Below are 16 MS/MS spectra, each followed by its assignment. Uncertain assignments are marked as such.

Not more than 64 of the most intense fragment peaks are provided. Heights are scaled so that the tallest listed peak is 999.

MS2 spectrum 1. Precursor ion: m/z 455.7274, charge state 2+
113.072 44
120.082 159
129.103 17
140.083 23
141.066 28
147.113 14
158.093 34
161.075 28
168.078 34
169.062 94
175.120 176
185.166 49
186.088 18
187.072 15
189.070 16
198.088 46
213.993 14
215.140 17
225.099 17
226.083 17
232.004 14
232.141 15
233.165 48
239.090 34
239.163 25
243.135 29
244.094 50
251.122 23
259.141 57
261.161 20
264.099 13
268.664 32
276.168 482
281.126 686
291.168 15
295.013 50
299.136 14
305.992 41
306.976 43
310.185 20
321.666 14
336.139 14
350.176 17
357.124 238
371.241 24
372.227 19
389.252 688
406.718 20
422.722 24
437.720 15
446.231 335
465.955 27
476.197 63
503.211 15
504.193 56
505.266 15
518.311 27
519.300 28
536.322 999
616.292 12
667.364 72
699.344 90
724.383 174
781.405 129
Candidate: Q[+0.9840]GGMFLTR
Conf.: confident, 99%
PTMs: deamidation on Q1; Organism: Homo sapiens; Neutral mass: 909.440 Da; Stretches of unproven order: none
Interpreted peaks:
175.120,y1
276.168,y2
389.252,y3
536.322,y4
268.664,y4 2+
667.364,y5
724.383,y6
781.405,y7
187.072,b2
244.094,b3
158.093,y1-NH3
259.141,y2-NH3
371.241,y3-H2O
372.227,y3-NH3
518.311,y4-H2O
519.300,y4-NH3
169.062,b2-H2O
226.083,b3-H2O
357.124,b4-H2O
504.193,b5-H2O
161.075,internal GM-CO
189.070,internal GM
215.140,internal LT
233.165,internal FL-CO
261.161,internal FL
336.139,internal GMF
120.082,immonium F

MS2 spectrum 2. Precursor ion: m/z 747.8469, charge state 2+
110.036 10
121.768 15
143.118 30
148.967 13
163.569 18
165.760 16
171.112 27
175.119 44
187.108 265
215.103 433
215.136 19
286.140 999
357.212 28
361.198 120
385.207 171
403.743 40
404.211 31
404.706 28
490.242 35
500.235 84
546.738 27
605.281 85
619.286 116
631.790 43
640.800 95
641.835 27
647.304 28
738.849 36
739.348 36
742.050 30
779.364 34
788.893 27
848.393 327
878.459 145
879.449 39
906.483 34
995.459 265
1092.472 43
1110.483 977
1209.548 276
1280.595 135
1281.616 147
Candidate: DVAVDFTQEEWR
Conf.: confident, 99%
PTMs: none; Organism: Homo sapiens; Neutral mass: 1493.679 Da; Stretches of unproven order: D1-V2, T7-Q8
Interpreted peaks:
175.119,y1
361.198,y2
490.242,y3
619.286,y4
848.393,y6
995.459,y7
1110.483,y8
1209.548,y9
605.281,y9 2+
1280.595,y10
640.800,y10 2+
215.103,b2
286.140,b3
385.207,b4
500.235,b5
647.304,b6
1092.472,y8-H2O
546.738,y8-H2O 2+
631.790,y10-H2O 2+
187.108,a2
357.212,a4
738.849,precursor-H2O 2+
143.118,internal VA-CO
171.112,internal VA
739.348,precursor-H2O 2+ isotope

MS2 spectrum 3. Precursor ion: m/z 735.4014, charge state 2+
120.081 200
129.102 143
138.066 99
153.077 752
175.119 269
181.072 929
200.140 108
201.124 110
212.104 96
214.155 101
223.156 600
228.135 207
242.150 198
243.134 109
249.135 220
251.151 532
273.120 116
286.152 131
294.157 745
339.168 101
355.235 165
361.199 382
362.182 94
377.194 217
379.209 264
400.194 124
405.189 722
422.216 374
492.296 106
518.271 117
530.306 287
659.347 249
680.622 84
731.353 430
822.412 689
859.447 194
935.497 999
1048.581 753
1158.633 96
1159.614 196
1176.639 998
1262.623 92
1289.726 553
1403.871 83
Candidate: [+43.0058]-HLQIIYEINQR
Conf.: confident, 99%
PTMs: carbamylation on the N-terminus; Organism: Homo sapiens; Neutral mass: 1468.788 Da; Stretches of unproven order: I8-Q10
Interpreted peaks:
175.119,y1
530.306,y4
659.347,y5
822.412,y6
935.497,y7
1048.581,y8
1176.639,y9
1289.726,y10
181.072,b1
294.157,b2
422.216,b3
286.152,y2-NH3
400.194,y3-NH3
1158.633,y9-H2O
1159.614,y9-NH3
405.189,b3-NH3
518.271,b4-NH3
153.077,a1
200.140,internal IN-CO
214.155,internal LQ-CO
228.135,internal IN
242.150,internal LQ
243.134,internal EI
355.235,internal LQI

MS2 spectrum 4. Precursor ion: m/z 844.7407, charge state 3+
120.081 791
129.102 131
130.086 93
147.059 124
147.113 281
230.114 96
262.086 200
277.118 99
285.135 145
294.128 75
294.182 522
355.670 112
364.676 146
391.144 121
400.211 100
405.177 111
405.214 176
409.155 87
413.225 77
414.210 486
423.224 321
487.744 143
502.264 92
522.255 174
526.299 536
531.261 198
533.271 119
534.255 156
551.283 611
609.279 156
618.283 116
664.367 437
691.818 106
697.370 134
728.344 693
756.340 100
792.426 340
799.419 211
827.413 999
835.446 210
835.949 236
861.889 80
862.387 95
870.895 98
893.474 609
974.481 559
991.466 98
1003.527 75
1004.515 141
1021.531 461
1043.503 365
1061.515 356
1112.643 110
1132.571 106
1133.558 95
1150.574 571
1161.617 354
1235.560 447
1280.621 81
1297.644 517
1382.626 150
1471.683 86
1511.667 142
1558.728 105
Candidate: [+43.0058]-RAGGANSNVFSMFEQTQIQEFK
Conf.: probable, 90%
PTMs: carbamylation on the N-terminus; Organism: Homo sapiens; Neutral mass: 2531.200 Da; Stretches of unproven order: R1-M12
Interpreted peaks:
147.113,y1
294.182,y2
423.224,y3
551.283,y4
664.367,y5
792.426,y6
893.474,y7
1021.531,y8
1150.574,y9
1297.644,y10
1235.560,b12
618.283,b12 2+
1382.626,b13
691.818,b13 2+
1511.667,b14
756.340,b14 2+
870.895,b16 2+
991.466,b18 2+
129.102,y1-H2O
130.086,y1-NH3
405.214,y3-H2O
533.271,y4-H2O
534.255,y4-NH3
1003.527,y8-H2O
1004.515,y8-NH3
502.264,y8-H2O 2+
1132.571,y9-H2O
1133.558,y9-NH3
1280.621,y10-NH3
609.279,b12-H2O 2+
861.889,b16-H2O 2+
862.387,b16-NH3 2+
230.114,internal QT
277.118,internal FE
405.177,internal FEQ
120.081,immonium F

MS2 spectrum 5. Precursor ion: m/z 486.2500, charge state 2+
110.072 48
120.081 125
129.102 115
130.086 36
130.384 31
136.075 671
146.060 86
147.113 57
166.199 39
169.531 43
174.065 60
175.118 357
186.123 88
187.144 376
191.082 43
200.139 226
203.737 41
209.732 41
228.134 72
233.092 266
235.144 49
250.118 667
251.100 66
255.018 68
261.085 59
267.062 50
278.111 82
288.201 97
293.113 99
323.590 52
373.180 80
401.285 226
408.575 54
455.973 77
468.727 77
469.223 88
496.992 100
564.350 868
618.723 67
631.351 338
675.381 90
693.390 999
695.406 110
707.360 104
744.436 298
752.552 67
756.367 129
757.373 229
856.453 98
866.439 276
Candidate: NYEYLIR picked at isotope +1
Conf.: probable, 90%
PTMs: none; Organism: Homo sapiens; Neutral mass: 970.485 Da (M+1 peak); Stretches of unproven order: none
Interpreted peaks:
175.118,y1
288.201,y2
401.285,y3
564.350,y4
693.390,y5
856.453,y6
278.111,b2
675.381,y5-H2O
261.085,b2-NH3
250.118,a2
293.113,internal YE
136.075,immonium Y

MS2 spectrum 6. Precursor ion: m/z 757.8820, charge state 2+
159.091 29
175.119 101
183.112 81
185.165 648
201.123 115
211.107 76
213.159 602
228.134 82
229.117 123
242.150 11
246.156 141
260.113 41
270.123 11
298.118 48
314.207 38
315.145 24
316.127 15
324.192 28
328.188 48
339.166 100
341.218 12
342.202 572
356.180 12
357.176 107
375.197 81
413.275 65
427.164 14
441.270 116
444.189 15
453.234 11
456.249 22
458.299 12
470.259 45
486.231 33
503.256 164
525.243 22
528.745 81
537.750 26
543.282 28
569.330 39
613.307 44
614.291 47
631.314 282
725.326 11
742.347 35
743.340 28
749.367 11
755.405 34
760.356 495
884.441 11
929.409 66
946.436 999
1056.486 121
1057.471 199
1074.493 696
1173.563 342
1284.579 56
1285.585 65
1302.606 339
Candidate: LVEVQWEQQEAR
Conf.: confident, 99%
PTMs: none; Organism: Homo sapiens; Neutral mass: 1513.749 Da; Stretches of unproven order: L1-V2
Interpreted peaks:
175.119,y1
246.156,y2
375.197,y3
503.256,y4
631.314,y5
760.356,y6
946.436,y7
1074.493,y8
537.750,y8 2+
1173.563,y9
1302.606,y10
213.159,b2
342.202,b3
441.270,b4
569.330,b5
755.405,b6
884.441,b7
486.231,y4-NH3
613.307,y5-H2O
614.291,y5-NH3
742.347,y6-H2O
929.409,y7-NH3
1056.486,y8-H2O
1057.471,y8-NH3
528.745,y8-H2O 2+
1285.585,y10-NH3
324.192,b3-H2O
185.165,a2
314.207,a3
413.275,a4
749.367,precursor-NH3 2+
201.123,internal VE-CO
211.107,internal VE-H2O
228.134,internal VQ
229.117,internal VE
298.118,internal WE-H2O
315.145,internal QW
316.127,internal WE
328.188,internal VEV
339.166,internal EVQ-H2O
357.176,internal EVQ
444.189,internal QWE
159.091,immonium W

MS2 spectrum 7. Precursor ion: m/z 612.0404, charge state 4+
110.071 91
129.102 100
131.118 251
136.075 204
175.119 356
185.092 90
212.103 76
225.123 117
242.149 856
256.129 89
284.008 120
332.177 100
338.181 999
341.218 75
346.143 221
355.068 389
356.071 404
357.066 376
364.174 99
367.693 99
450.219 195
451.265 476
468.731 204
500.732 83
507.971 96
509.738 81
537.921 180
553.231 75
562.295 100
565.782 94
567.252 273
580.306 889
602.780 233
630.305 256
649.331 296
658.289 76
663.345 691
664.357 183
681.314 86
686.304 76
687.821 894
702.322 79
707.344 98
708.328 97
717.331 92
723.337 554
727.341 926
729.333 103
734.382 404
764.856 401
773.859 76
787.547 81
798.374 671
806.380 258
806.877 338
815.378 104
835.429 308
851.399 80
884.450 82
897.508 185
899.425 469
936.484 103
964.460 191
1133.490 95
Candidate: IQVGQHGHSSVEDATTAM[+15.9949]ELYR
Conf.: confident, 99%
PTMs: oxidation on M18; Organism: Homo sapiens; Neutral mass: 2444.132 Da; Stretches of unproven order: I1-Q2, G4-H6, G7-V11
Interpreted peaks:
175.119,y1
338.181,y2
451.265,y3
580.306,y4
727.341,y5
364.174,y5 2+
798.374,y6
899.425,y7
450.219,y7 2+
658.289,y11 2+
702.322,y19 3+
242.149,b2
341.218,b3
663.345,b6
332.177,b6 2+
565.782,b11 2+
630.305,b12 2+
687.821,b13 2+
723.337,b14 2+
773.859,b15 2+
562.295,y4-H2O
734.382,y6-CH4SO
835.429,y7-CH4SO
225.123,b2-NH3
764.856,b15-H2O 2+
815.378,b16-H2O 2+
851.399,b17-NH3 2+
553.231,internal M[+15.9949]ELY
110.071,immonium H
136.075,immonium Y

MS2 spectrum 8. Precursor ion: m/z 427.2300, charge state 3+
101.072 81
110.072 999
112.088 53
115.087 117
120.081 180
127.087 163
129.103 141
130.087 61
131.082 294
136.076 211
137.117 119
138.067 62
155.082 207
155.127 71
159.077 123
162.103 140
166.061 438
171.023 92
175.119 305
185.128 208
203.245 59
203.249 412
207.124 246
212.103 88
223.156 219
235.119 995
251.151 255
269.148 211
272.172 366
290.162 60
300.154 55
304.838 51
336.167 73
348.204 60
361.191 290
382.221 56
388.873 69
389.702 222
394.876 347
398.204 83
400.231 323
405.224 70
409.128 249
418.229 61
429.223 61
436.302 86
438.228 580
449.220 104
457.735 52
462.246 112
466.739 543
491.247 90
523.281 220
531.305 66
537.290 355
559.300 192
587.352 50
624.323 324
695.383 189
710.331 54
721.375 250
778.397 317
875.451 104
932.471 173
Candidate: PHLGPGPSHQPR
Conf.: confident, 99%
PTMs: none; Organism: Homo sapiens; Neutral mass: 1278.668 Da; Stretches of unproven order: none
Interpreted peaks:
175.119,y1
272.172,y2
400.231,y3
537.290,y4
269.148,y4 2+
624.323,y5
721.375,y6
361.191,y6 2+
778.397,y7
389.702,y7 2+
875.451,y8
438.228,y8 2+
932.471,y9
466.739,y9 2+
523.281,y10 2+
394.876,y11 3+
235.119,b2
348.204,b3
405.224,b4
559.300,b6
382.221,y3-H2O
429.223,y8-H2O 2+
457.735,y9-H2O 2+
207.124,a2
531.305,a6
127.087,internal GP-CO
155.082,internal GP
212.103,internal GPG
223.156,internal HL-CO
251.151,internal HL
101.072,immonium Q
110.072,immonium H
112.088,immonium R-NH3

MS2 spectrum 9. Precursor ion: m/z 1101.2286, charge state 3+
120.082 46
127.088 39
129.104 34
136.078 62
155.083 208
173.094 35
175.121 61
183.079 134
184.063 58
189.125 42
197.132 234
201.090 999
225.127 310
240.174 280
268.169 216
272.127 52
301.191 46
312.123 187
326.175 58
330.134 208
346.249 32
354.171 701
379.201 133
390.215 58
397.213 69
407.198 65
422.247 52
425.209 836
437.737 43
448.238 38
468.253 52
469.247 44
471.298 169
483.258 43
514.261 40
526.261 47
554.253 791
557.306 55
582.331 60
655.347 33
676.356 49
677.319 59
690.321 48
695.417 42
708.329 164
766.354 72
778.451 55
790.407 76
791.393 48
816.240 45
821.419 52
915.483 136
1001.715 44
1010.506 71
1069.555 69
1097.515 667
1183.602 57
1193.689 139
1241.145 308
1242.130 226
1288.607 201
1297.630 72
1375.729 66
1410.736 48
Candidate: [-17.0265]-QLEAEPGLPPVQPVFITVDPERDDVEAMAR
Conf.: probable, 90%
PTMs: cyclisation to pyroglutamate on the N-terminus; Organism: Homo sapiens; Neutral mass: 3300.664 Da; Stretches of unproven order: Q1-L2, P6-G7, P9-D19, P20-D24, V25-E26, A27-A29
Interpreted peaks:
175.121,y1
448.238,y4
676.356,y6
1288.607,y11
1241.145,y22 2+
225.127,b2
354.171,b3
425.209,b4
554.253,b5
708.329,b7
821.419,b8
1183.602,y21-H2O 2+
407.198,b4-H2O
690.321,b7-H2O
197.132,a2
326.175,a3
397.213,a4
526.261,a5
127.088,internal PG-CO
155.083,internal PG
173.094,internal EA-CO
183.079,internal EA-H2O
201.090,internal EA
268.169,internal PGL
312.123,internal EAE-H2O
330.134,internal EAE
422.247,internal PPVQ
120.082,immonium F

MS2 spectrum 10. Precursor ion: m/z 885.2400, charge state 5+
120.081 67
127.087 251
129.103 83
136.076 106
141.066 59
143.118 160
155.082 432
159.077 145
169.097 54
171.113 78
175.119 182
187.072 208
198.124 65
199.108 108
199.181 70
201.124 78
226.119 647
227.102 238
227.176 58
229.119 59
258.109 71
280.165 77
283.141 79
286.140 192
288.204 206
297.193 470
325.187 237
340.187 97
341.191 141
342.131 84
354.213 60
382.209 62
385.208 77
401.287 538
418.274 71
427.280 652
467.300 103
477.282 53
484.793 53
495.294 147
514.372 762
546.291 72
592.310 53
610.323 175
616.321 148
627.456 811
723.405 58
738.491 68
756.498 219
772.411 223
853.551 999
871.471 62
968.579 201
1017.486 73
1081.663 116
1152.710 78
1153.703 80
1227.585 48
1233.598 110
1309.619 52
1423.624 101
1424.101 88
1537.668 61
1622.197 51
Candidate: EDGLLPKPLSSGGEEEEKPRGEASEDLC[+57.0215]EMALDPELLLLR
Conf.: probable, 90%
PTMs: carbamidomethylation on C28; Organism: Homo sapiens; Neutral mass: 4421.164 Da; Stretches of unproven order: E1-M30
Interpreted peaks:
175.119,y1
288.204,y2
401.287,y3
514.372,y4
627.456,y5
756.498,y6
853.551,y7
427.280,y7 2+
968.579,y8
484.793,y8 2+
1081.663,y9
1152.710,y10
738.491,y6-H2O
418.274,y7-H2O 2+
141.066,internal AS-H2O
143.118,internal GL-CO
159.077,internal AS
171.113,internal GL
187.072,internal GE
199.108,internal PE-CO
199.181,internal LL-CO
201.124,internal LS
227.102,internal PE
227.176,internal LL
229.119,internal DL
258.109,internal GEA
286.140,internal DGL
340.187,internal PEL
342.131,internal DPE
385.208,internal PLSS

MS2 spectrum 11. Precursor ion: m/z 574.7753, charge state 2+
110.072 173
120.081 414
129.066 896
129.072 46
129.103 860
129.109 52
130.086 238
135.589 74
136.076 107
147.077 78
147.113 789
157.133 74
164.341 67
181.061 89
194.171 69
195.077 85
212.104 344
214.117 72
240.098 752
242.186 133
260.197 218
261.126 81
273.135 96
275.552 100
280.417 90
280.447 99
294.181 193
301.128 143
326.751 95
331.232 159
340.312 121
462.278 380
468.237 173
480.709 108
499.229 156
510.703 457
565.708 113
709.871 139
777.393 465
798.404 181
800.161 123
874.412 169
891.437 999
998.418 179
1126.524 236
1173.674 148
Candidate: [+42.0106]-SQNWEMAIK
Conf.: confident, 99%
PTMs: acetylation on the N-terminus; Organism: Homo sapiens; Neutral mass: 1147.536 Da; Stretches of unproven order: S1-Q2, W4-E5
Interpreted peaks:
147.113,y1
260.197,y2
331.232,y3
462.278,y4
777.393,y6
891.437,y7
129.103,y1-H2O
130.086,y1-NH3
242.186,y2-H2O
874.412,y7-NH3
240.098,b2-H2O

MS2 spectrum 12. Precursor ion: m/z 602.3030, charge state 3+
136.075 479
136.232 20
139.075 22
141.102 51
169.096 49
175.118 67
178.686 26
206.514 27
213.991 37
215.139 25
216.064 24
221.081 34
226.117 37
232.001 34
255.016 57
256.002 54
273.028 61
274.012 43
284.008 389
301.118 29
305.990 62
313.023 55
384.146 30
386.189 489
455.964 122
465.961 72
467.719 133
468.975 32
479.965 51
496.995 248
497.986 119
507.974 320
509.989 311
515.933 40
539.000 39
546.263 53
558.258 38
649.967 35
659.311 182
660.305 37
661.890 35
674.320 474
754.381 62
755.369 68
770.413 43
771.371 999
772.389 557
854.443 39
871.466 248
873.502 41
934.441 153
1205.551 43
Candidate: TPQFGQLVYPAGGAQDR
Conf.: probable, 90%
PTMs: none; Organism: Homo sapiens; Neutral mass: 1803.887 Da; Stretches of unproven order: T1-Q6, A11-G12, G13-D16
Interpreted peaks:
175.118,y1
546.263,y5
674.320,y7
771.371,y8
386.189,y8 2+
934.441,y9
467.719,y9 2+
659.311,b6
772.389,b7
871.466,b8
754.381,b7-H2O
755.369,b7-NH3
854.443,b8-NH3
141.102,internal PA-CO
169.096,internal PA
226.117,internal PQ
136.075,immonium Y

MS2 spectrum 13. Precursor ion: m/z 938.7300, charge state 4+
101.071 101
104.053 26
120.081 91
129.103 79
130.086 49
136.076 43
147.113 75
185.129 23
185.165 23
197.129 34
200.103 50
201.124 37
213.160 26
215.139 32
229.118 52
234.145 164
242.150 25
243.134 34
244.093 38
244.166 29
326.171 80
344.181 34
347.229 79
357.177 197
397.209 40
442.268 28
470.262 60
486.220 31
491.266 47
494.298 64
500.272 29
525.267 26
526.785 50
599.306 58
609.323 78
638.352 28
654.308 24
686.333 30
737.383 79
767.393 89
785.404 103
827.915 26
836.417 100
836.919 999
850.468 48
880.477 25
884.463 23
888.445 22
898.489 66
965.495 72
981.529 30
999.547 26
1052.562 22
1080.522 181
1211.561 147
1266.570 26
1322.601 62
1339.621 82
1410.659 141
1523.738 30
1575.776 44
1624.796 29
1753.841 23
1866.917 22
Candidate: LDQIESVITATSANTQLVLETLAQMDDLQDFLSK picked at isotope +1
Conf.: likely, 65%
Runners-up: LDQIESVITATSAN[+0.9840]TQLVLETLAQMDDLQDFLSK (unlikely, 15%); LDQIESVITATSANTQ[+0.9840]LVLETLAQMDDLQDFLSK (unlikely, 10%)
Organism: Homo sapiens; Neutral mass: 3750.891 Da (M+1 peak)
Interpreted peaks (best match):
147.113,y1
234.145,y2
347.229,y3
494.298,y4
609.323,y5
737.383,y6
850.468,y7
965.495,y8
1080.522,y9
1211.561,y10
1339.621,y11
1410.659,y12
1523.738,y13
1624.796,y14
1753.841,y15
1866.917,y16
229.118,b2
357.177,b3
470.262,b4
599.306,b5
686.333,b6
785.404,b7
898.489,b8
129.103,y1-H2O
130.086,y1-NH3
1322.601,y11-NH3
767.393,b7-H2O
880.477,b8-H2O
981.529,b9-H2O
1052.562,b10-H2O
201.124,a2
442.268,a4
185.129,internal LA
185.165,internal VI-CO
197.129,internal IT-H2O
200.103,internal AQ
213.160,internal VI
215.139,internal IT
242.150,internal QI
243.134,internal IE
244.093,internal DQ
326.171,internal LET-H2O
344.181,internal LET
486.220,internal DQIE
101.071,immonium Q
104.053,immonium M
120.081,immonium F

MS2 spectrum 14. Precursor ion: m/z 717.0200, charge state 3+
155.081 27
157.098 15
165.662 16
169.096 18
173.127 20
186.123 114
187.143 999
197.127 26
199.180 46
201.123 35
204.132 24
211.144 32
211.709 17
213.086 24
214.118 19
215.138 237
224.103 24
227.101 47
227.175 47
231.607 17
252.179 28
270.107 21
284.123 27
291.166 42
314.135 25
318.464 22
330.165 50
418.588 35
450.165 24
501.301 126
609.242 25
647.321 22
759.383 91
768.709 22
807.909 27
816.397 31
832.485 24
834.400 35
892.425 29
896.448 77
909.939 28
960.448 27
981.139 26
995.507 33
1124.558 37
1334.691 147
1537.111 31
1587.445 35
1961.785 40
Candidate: TLDGPESNPLEVHEEPLSGK picked at isotope +1
Conf.: probable, 90%
PTMs: none; Organism: Homo sapiens; Neutral mass: 2148.038 Da (M+1 peak); Stretches of unproven order: T1-L2, G4-N8, P9-L10, P16-L17, G19-K20
Interpreted peaks:
204.132,y2
291.166,y3
501.301,y5
759.383,y7
896.448,y8
995.507,y9
1124.558,y10
1334.691,y12
909.939,y17 2+
215.138,b2
330.165,b3
186.123,y2-H2O
197.127,b2-H2O
187.143,a2
155.081,internal GP
173.127,internal LS-CO
201.123,internal LS
211.144,internal PL
227.101,internal PE
270.107,internal DGP
284.123,internal GPE
314.135,internal PES

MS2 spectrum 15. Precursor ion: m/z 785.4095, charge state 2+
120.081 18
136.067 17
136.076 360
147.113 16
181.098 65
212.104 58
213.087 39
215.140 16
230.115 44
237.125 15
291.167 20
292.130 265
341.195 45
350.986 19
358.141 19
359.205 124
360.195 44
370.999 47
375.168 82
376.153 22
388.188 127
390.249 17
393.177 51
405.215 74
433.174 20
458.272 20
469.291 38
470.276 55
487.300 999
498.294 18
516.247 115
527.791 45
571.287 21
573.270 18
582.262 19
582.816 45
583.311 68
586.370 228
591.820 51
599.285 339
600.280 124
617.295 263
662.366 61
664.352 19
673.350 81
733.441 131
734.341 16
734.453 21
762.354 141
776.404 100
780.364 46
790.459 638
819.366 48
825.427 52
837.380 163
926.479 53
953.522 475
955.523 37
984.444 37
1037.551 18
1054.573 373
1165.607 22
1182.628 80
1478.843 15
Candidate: [-17.0265]-QIYQTYGFVPSRK
Conf.: confident, 99%
PTMs: cyclisation to pyroglutamate on the N-terminus; Organism: Homo sapiens; Neutral mass: 1568.804 Da; Stretches of unproven order: Q1-I2, S11-R12
Interpreted peaks:
147.113,y1
390.249,y3
487.300,y4
586.370,y5
733.441,y6
790.459,y7
953.522,y8
1054.573,y9
527.791,y9 2+
1182.628,y10
591.820,y10 2+
673.350,y11 2+
388.188,b3
516.247,b4
617.295,b5
780.364,b6
837.380,b7
984.444,b8
469.291,y4-H2O
470.276,y4-NH3
1037.551,y9-NH3
1165.607,y10-NH3
582.816,y10-H2O 2+
583.311,y10-NH3 2+
664.352,y11-H2O 2+
599.285,b5-H2O
762.354,b6-H2O
819.366,b7-H2O
360.195,a3
776.404,precursor-H2O 2+
212.104,internal QT-H2O
230.115,internal QT
292.130,internal YQ
341.195,internal PSR
375.168,internal YQT-H2O
393.177,internal YQT
405.215,internal IYQ
120.081,immonium F
136.076,immonium Y

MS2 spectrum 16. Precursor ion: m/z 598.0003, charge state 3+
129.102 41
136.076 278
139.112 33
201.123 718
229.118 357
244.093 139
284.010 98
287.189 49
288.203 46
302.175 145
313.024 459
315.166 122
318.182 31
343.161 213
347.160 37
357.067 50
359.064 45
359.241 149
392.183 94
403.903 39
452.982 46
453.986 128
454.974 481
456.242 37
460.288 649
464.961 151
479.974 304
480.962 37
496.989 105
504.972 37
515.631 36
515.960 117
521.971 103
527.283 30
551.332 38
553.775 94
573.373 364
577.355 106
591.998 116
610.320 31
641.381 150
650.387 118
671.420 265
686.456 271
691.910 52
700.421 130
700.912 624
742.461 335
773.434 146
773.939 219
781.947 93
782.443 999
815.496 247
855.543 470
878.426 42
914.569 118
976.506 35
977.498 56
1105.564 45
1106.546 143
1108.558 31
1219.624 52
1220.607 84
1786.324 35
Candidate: DLYTQ[+0.9840]QKVEILTALR
Conf.: possible, 55%
Runners-up: DLYTQQ[+0.9840]KVEILTALR (possible, 45%)
These differ only in where the modification sits.
Organism: Homo sapiens; Neutral mass: 1790.979 Da
Interpreted peaks (best match):
288.203,y2
359.241,y3
460.288,y4
573.373,y5
287.189,y5 2+
686.456,y6
815.496,y7
914.569,y8
650.387,y11 2+
700.912,y12 2+
782.443,y13 2+
229.118,b2
392.183,b3
878.426,b7
977.498,b8
1106.546,b9
553.775,b9 2+
1219.624,b10
610.320,b10 2+
577.355,y10-NH3 2+
641.381,y11-H2O 2+
691.910,y12-H2O 2+
773.434,y13-H2O 2+
201.123,a2
591.998,precursor-H2O 3+
136.076,immonium Y
773.939,y13-H2O 2+ isotope

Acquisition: The origin of the sample is Homo sapiens. Proteins were subjected to digestion with trypsin. Fragmentation technique: HCD.